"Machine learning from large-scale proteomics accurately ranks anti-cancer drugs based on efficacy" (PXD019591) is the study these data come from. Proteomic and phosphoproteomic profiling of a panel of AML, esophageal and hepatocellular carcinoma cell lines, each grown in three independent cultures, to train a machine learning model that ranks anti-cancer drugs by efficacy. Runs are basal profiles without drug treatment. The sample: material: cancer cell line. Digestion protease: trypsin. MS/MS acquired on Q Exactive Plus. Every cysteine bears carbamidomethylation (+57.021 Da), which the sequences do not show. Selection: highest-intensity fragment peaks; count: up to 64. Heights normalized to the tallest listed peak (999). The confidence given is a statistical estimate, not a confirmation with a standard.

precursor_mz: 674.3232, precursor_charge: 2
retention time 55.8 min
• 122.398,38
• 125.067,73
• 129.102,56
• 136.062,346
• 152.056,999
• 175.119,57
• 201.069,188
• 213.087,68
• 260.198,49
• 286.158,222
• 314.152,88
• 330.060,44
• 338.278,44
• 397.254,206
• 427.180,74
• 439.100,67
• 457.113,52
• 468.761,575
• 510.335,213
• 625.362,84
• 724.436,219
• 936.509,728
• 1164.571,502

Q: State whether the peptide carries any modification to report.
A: Yes. The peptide carries the following: phosphorylation on S2.

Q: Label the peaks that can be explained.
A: y2 +LK 260.20 | y3 +H 397.25 | y4 +L 510.34 | y5 +D 625.36 | y6 +V 724.44 | y8 +PD 936.51 | y8^2 468.76 | y1-H2O 129.10 | b3-H3PO4 314.15 | int PD 213.09 | int PDVD 427.18

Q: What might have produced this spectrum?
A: IS[Phospho]MPDVDLHLK
Est. probability: 99%
Other candidates: none in contention

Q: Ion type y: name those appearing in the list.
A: y2, y3, y4, y5, y6 and y8.

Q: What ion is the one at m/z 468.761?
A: The peak at m/z 468.761 belongs to y8^2, i.e. the last 8 residues (PDVDLHLK), charge 2+.